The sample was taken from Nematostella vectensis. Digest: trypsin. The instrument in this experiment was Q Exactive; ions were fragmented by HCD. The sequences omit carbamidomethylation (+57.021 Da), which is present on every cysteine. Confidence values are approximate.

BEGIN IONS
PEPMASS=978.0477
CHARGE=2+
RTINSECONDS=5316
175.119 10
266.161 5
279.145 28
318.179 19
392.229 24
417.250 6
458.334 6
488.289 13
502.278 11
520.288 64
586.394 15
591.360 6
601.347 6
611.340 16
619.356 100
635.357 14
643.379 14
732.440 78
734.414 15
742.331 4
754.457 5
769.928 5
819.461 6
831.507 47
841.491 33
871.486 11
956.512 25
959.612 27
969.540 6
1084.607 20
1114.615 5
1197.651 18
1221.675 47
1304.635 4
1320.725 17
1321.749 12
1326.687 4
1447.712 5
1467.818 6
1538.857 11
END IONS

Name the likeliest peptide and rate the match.
* GIFVAFVHKDSPAALGGLR (confidence 99%)

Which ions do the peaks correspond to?
175.119  y1
754.457  y8
841.491  y9
956.512  y10
1084.607  y11
1221.675  y12
611.340  y12++
1320.725  y13
1467.818  y14
1538.857  y15
769.928  y15++
819.461  y16++
318.179  b3
417.250  b4
488.289  b5
635.357  b6
871.486  b8
1114.615  b10
969.540  precursor-NH3++

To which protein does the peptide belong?
PDZ domain-containing protein (NEMVEDRAFT_v1g101975, A7S2D9), residues 97 to 115.

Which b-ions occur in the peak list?
b3, b4, b5, b6, b8 and b10.

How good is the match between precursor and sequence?
m/z calculated: 978.0467. Resulting error: +1.0 ppm.